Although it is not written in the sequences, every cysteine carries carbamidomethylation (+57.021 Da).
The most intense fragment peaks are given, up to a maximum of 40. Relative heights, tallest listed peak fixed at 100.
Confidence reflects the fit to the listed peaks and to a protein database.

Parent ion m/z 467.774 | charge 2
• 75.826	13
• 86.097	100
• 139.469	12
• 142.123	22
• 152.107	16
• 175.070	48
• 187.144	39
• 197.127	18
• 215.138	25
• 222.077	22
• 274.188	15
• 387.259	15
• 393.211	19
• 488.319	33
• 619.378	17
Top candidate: LTTMTLVR
Match confidence: 90%
Not ruled out: -
PTMs: none
Elemental formula: C40H75N11O12S
Intensity explained: 55%
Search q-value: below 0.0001
Protein: Probable nitronate monooxygenase (fabK, A0A0H2ZNM6)
Location: 148-155
Taxon: Streptococcus pneumoniae
Precursor neutral mass: 933.533 Da
Assignments: 274.19 [y2] | 488.32 [y4] | 215.14 [b2] | 197.13 [b2-H2O] | 187.14 [a2] | 86.10 [imm(L/I)]

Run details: Species in the dataset: Streptococcus pneumoniae TIGR4 and Streptococcus pneumoniae D39. Filtered lysates separated on Superdex 75 SEC; fractions 4-5 concentrated (10 kDa cutoff), run on 12% SDS-PAGE, Coomassie-stained bands excised and trypsin-digested; LC-MS/MS on Q Exactive HF. Enzyme: trypsin. Instrument | Q Exactive HF.